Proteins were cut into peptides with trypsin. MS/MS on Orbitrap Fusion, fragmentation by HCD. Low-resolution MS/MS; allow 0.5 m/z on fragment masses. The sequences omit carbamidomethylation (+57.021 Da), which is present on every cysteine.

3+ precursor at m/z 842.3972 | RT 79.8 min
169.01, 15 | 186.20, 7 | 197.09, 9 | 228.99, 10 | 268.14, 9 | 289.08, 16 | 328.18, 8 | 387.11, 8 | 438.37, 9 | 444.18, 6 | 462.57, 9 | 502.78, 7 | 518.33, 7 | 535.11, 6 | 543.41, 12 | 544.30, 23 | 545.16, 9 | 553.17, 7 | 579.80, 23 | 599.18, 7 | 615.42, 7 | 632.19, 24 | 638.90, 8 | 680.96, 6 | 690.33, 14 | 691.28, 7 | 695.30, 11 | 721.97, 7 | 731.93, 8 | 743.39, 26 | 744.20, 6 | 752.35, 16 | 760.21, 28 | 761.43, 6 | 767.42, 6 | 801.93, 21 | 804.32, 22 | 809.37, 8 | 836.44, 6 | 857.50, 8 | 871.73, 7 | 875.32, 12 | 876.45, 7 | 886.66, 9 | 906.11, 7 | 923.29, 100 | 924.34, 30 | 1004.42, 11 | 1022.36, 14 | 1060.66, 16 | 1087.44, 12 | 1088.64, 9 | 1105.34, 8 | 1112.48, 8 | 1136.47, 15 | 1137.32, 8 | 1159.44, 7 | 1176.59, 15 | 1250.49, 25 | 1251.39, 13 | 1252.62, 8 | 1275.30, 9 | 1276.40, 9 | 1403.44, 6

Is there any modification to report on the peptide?
Modifications to report: none.

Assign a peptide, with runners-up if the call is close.
PVAFQFNAETAVNNVYQNNDNR [99%]

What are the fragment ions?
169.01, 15 [a2] | 186.20, 7 [?] | 197.09, 9 [b2] | 228.99, 10 [?] | 268.14, 9 [b3] | 289.08, 16 [y2] | 328.18, 8 [?] | 387.11, 8 [?] | 438.37, 9 [b8++] | 444.18, 6 [?] | 462.57, 9 [?] | 502.78, 7 [?] | 518.33, 7 [y4] | 535.11, 6 [?] | 543.41, 12 [?] | 544.30, 23 [?] | 545.16, 9 [?] | 553.17, 7 [b10++] | 579.80, 23 [b11-H2O++] | 599.18, 7 [?] | 615.42, 7 [?] | 632.19, 24 [y5] | 638.90, 8 [?] | 680.96, 6 [?] | 690.33, 14 [b6] | 691.28, 7 [b6 13C] | 695.30, 11 [b13++] | 721.97, 7 [?] | 731.93, 8 [?] | 743.39, 26 [b14-H2O++] | 744.20, 6 [?] | 752.35, 16 [b14++ or y13-H2O++] | 760.21, 28 [y6] | 761.43, 6 [?] | 767.42, 6 [?] | 801.93, 21 [b15++] | 804.32, 22 [b7] | 809.37, 8 [?] | 836.44, 6 [p-H2O+++] | 857.50, 8 [b8-H2O] | 871.73, 7 [?] | 875.32, 12 [b8] | 876.45, 7 [b8 13C] | 886.66, 9 [?] | 906.11, 7 [?] | 923.29, 100 [y7] | 924.34, 30 [y7 13C] | 1004.42, 11 [b9 or b18++] | 1022.36, 14 [y8] | 1060.66, 16 [?] | 1087.44, 12 [b10-H2O] | 1088.64, 9 [b10-H2O 13C] | 1105.34, 8 [b10] | 1112.48, 8 [?] | 1136.47, 15 [y9] | 1137.32, 8 [y9 13C] | 1159.44, 7 [b11-NH3] | 1176.59, 15 [?] | 1250.49, 25 [y10] | 1251.39, 13 [y10 13C] | 1252.62, 8 [?] | 1275.30, 9 [?] | 1276.40, 9 [?] | 1403.44, 6 [?]

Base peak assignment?
You are looking at y7 at m/z 923.29, which corresponds to the last 7 residues (YQNNDNR), charge 1+.

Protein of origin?
Amidinotransferase family protein (HMPREF0389_00349, D6GRZ3), residues 13 to 34.